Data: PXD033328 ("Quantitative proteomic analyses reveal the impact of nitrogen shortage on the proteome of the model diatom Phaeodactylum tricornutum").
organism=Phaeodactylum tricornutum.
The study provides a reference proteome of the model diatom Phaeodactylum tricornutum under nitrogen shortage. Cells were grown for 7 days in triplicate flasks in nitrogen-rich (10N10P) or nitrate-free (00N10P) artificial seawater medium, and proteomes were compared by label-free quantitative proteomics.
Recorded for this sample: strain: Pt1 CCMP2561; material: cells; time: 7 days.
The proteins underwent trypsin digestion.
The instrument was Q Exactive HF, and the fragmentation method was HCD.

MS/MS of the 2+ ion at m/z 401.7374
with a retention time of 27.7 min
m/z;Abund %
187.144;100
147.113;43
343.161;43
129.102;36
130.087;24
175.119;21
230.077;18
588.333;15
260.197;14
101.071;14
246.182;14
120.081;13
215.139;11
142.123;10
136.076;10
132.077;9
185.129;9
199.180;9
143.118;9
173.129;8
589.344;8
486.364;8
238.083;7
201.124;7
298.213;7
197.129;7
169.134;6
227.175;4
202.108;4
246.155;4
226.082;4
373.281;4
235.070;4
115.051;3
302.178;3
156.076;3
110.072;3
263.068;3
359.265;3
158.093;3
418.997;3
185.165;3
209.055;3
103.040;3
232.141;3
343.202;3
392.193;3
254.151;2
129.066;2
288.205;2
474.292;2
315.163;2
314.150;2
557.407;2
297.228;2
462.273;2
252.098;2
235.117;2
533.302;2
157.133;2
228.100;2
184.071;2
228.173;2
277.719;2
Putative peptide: TLNDLVK
Est. probability: 95%
Alternatives: none found
Formula: C35H63N9O12 | Precursor mass error: +0.8 ppm | Intensity explained: 51% | Protein: Uncharacterized protein (PTTT1_LOCUS13886, A0A8J9X509) | Residues: 166-172
Assignments: 129.102 y1-18; 130.087 y1-17; 147.113 y1; 187.144 a2; 197.129 b2-18; 215.139 b2; 246.182 y2; 343.161 internal LND; 359.265 y3; 474.292 y4; 588.333 y5